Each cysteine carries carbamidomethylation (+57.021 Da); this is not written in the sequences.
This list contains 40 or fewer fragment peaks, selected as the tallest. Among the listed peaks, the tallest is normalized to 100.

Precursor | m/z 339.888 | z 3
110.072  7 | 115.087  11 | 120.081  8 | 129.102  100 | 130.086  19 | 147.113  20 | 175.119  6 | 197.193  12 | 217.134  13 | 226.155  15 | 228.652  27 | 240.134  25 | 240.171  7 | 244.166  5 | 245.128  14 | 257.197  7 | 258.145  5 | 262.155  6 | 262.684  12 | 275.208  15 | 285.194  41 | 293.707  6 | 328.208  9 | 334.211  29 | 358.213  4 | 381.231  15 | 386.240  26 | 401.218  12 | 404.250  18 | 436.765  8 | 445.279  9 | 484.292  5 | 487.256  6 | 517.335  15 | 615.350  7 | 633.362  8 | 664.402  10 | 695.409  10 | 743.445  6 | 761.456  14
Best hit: KKPFIEKK
Chance of being right: 99%
Other possibilities: none close
Modifications: none
Observed mass: 1016.642 Da
Labelled peaks: 147.113 = y1; 275.208 = y2; 404.250 = y3; 517.335 = y4; 664.402 = y5; 761.456 = y6; 381.231 = y6²⁺; 445.279 = y7²⁺; 257.197 = b2; 129.102 = b2²⁺; 743.445 = b6; 130.086 = y1-NH3; 386.240 = y3-H2O; 436.765 = y7-NH3²⁺; 240.171 = b2-NH3; 484.292 = b4-NH3; 334.211 = precursor-NH3³⁺; 217.134 = internal PF-CO; 226.155 = internal KP; 240.134 = internal EK-H2O; 245.128 = internal PF; 258.145 = internal EK; 358.213 = internal PFI; 487.256 = internal PFIE; 615.350 = internal PFIEK; 120.081 = Imm-F

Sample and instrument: Source species: Homo sapiens. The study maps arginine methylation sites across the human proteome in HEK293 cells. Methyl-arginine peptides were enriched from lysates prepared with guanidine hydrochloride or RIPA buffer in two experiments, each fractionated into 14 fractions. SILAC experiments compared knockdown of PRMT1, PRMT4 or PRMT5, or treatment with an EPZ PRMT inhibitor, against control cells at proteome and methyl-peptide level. Sample details: strain: HEK293; material: cells; fraction: 09. Digestion of the proteins employed trypsin. Ions fragmented via HCD.